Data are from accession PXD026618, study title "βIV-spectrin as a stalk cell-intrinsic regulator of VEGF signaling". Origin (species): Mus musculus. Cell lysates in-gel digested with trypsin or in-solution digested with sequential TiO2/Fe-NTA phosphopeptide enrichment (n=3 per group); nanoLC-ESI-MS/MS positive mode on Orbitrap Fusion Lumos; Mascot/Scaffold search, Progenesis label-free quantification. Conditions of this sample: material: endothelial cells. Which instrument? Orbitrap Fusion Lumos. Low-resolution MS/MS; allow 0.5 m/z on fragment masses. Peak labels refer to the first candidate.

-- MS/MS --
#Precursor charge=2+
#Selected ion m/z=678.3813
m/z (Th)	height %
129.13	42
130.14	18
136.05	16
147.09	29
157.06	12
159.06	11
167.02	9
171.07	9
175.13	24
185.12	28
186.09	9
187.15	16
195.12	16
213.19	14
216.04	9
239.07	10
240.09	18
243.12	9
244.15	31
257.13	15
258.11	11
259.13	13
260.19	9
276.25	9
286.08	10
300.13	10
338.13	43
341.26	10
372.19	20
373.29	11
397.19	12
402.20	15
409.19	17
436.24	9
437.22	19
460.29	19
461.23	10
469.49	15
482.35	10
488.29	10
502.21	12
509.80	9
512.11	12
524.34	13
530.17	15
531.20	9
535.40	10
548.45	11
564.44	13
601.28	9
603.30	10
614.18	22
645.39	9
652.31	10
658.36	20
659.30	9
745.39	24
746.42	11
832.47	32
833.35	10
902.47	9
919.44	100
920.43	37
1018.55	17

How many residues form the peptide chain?
13 residues.

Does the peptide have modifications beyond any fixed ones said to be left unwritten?
Yes, list cyclisation to pyroglutamate on the N-terminus.

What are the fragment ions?
y1-H2O (129.13), y1 (147.09), y2 (244.15), b3 (338.13), y3 (372.19), a4 (409.19), b4 (437.22), y9++ (460.29), y10++ (509.80), b5 (524.34), y5 (601.28), y6 (658.36), y6 isotope (659.30), y7 (745.39), y7 isotope (746.42), y8 (832.47), y8 isotope (833.35), y9-NH3 (902.47), y9 (919.44), y9 isotope (920.43), y10 (1018.55)

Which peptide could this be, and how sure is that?
(pyro)-QLLVSSSGTQKPK
Confidence: 0.99

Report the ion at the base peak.
m/z 919.44 is labelled y9, which refers to the last 9 residues (SSSGTQKPK), charge 1+.